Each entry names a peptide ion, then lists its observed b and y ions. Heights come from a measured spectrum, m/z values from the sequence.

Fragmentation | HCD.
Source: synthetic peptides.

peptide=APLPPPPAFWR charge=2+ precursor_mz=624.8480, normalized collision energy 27
1. 1080.60 , 5 y9
2. 967.51 , 29 y8
3. 870.46 , 19 y7
4. 773.41 , 8 y6
5. 676.36 , 2 y5
6. 589.33 , 1 y10++
7. 540.80 , 2 y9++
8. 484.26 , 100 y8++
9. 476.29 , 1 b5
10. 435.73 , 15 y7++
11. 387.21 , 11 y6++
12. 379.23 , 4 b4
13. 338.68 , 1 y5++
14. 282.18 , 5 b3
15. 175.12 , 1 y1
16. 169.10 , 11 b2

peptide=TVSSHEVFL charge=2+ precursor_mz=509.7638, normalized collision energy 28
1. 917.47 , 3 y8
2. 887.43 , 43 b8
3. 818.40 , 72 y7
4. 740.36 , 100 b7
5. 731.37 , 3 y6
6. 644.34 , 7 y5
7. 641.29 , 44 b6
8. 512.25 , 15 b5
9. 507.28 , 1 y4
10. 459.24 , 1 y8++
11. 444.22 , 3 b8++
12. 409.71 , 1 y7++
13. 370.68 , 7 b7++
14. 321.15 , 6 b6++
15. 288.16 , 2 b3
16. 279.17 , 66 y2
17. 201.12 , 55 b2
18. 132.10 , 51 y1

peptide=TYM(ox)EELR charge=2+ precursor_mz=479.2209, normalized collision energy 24
1. 856.39 , 5 y6
2. 693.32 , 100 y5
3. 670.24 , 2 b5
4. 546.29 , 31 y4
5. 541.20 , 2 b4
6. 428.70 , 35 y6++
7. 417.25 , 7 y3
8. 412.15 , 4 b3
9. 347.17 , 19 y5++
10. 288.20 , 10 y2
11. 265.12 , 42 b2
12. 175.12 , 8 y1

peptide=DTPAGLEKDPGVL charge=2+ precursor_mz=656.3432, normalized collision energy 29
1. 1180.58 , 3 b12
2. 1095.60 , 7 y11
3. 1081.52 , 16 b11
4. 1024.49 , 1 b10
5. 998.55 , 9 y10
6. 927.51 , 23 y9
7. 870.49 , 6 y8
8. 812.41 , 1 b8
9. 757.41 , 13 y7
10. 684.32 , 2 b7
11. 628.37 , 8 y6
12. 598.83 , 2 y12++
13. 590.80 , 9 b12++
14. 555.28 , 3 b6
15. 548.31 , 100 y11++
16. 541.26 , 7 b11++
17. 500.27 , 3 y5
18. 499.78 , 1 y10++
19. 442.19 , 3 b5
20. 385.24 , 18 y4
21. 385.17 , 4 b4
22. 314.13 , 2 b3
23. 288.19 , 1 y3
24. 231.17 , 6 y2
25. 217.08 , 7 b2
26. 132.10 , 10 y1

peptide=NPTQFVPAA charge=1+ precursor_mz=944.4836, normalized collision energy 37
1. 588.28 , 42 b5
2. 441.21 , 71 b4
3. 313.15 , 39 b3
4. 258.14 , 33 y3
5. 212.10 , 100 b2